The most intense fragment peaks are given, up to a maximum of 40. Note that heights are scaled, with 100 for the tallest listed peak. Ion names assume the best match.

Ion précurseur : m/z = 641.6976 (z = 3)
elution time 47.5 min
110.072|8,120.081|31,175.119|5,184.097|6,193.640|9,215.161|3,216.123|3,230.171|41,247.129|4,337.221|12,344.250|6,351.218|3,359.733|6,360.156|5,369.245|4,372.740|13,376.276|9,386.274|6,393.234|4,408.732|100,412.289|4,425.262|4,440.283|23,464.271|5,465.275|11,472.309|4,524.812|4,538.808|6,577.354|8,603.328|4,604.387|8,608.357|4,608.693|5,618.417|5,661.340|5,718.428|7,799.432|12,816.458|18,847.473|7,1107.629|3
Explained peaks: 408.732 -> b5++, 230.171 -> whole tag, 120.081 -> imm(F), 440.283 -> b2-NH3, 816.458 -> b5, 799.432 -> b5-NH3, 465.275 -> b6++, 376.276 -> y1, 193.640 -> b1++, 604.387 -> y2, 718.428 -> y3, 847.473 -> y4, 386.274 -> b1, 538.808 -> b7++, 360.156 -> internal PFD, 603.328 -> b8++, 351.218 -> b4++, 1107.629 -> y6
Call: [+229.1629]-RAPFDLFENK[+100.0160]K[+229.1629] 0.90
PTMs: a TMT 6/10/11-plex tag on the N-terminus, succinylation on K10 and a TMT 6/10/11-plex tag on K11; Formula: C83[13C]8H141N19[15N]2O24; Backbone bonds with an ion: 8 of 10; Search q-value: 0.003; Neutral mass: 1922.071 Da; Order taken from the database: A2-F4

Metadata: Organism of origin: Mus musculus. Experimental condition: strain: C57BL/6 background; material: tibialis anterior muscle; health: mixed: healthy and Duchenne muscular dystrophy models; time: 16 weeks of age; multiplexed genotypes: wild type, mdx, mdx52 (3 mice each); fraction: IEF fraction 71. Digestion enzyme: trypsin. Fragmentation was carried out by HCD, with Q Exactive as the instrument.